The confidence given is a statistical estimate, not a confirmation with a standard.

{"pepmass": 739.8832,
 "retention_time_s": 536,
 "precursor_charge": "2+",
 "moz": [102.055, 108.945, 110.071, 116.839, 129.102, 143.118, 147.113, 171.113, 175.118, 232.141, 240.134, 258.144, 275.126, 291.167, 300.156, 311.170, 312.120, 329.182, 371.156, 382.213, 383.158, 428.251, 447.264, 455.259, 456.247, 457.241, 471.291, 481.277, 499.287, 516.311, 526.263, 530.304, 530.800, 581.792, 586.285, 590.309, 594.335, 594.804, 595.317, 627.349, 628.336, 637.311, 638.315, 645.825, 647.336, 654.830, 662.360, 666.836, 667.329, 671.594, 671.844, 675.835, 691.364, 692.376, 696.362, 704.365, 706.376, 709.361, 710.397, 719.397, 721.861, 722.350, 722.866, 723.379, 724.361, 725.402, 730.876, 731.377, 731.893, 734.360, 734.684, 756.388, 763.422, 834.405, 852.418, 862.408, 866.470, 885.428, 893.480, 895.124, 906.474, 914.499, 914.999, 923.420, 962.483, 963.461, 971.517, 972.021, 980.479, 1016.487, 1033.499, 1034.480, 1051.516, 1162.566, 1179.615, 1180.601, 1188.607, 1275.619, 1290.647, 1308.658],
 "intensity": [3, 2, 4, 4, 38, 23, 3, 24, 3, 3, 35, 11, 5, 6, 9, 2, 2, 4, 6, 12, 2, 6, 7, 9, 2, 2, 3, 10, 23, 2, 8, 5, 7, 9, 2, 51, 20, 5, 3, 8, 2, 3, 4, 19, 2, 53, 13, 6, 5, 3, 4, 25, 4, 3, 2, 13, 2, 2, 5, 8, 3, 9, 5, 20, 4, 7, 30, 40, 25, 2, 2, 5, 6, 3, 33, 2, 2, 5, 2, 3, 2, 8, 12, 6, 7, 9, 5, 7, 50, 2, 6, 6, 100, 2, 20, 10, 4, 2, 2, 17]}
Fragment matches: 147.11: y1 +K, 291.17: y3 +SG, 447.26: y4 +R, 594.34: y5 +F, 723.38: y6 +E, 852.42: y7 +E, 980.48: y8 +Q, 1051.52: y9 +A, 526.26: y9^2, 1179.62: y10 +K, 590.31: y10^2, 1308.66: y11 +E, 654.83: y11^2, 704.37: y12^2 +V, 171.11: b2 +AV, 300.16: b3 +E, 428.25: b4 +K, 499.29: b5 +A, 627.35: b6 +Q, 756.39: b7 +E, 885.43: b8 +E, 1188.61: b10 +FR, 594.80: b10^2, 638.32: b11^2 +S, 666.84: b12^2 +G, 129.10: y1-18, 834.41: y7-18, 963.46: y8-17, 1033.50: y9-18, 1034.48: y9-17, 581.79: y10-17^2, 1290.65: y11-18, 645.83: y11-18^2, 481.28: b5-18, 586.29: b10-17^2, 143.12: a2, 471.29: a5, 730.88: p-18^2, 731.38: p-17^2, 240.13: int(EK-18), 258.14: int(EK), 311.17: int(EKA-18), 329.18: int(EKA), 457.24: int(EKAQ), 102.06: E immonium
ID: AVEKAQEEFRSGK, confident, 99%
Modifications: none | Molecular formula: C63H103N19O22 | Calculated mass: 1477.7525 Da | Mass error: -0.4 ppm | Matched intensity: 72% | Source protein: enoyl-[acyl-carrier-protein] reductase (Amuc_1190, B2URD0) | Position in protein: 313-325 | Protein's organism: Akkermansia muciniphila | Stretches of unproven order: none

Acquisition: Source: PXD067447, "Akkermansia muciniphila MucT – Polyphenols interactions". Species: Akkermansia muciniphila ATCC BAA-835. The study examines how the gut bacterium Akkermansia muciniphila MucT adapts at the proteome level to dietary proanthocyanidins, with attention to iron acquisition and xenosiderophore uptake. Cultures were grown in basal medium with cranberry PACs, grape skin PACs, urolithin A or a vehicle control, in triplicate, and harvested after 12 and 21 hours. Experimental condition: strain: MucT (ATCC BAA-835); material: cells; medium: basal medium; treatment: vehicle control; time: 21 h. Protein digestion was performed with trypsin. Instrument: Orbitrap Exploris 480 (fragmentation by HCD).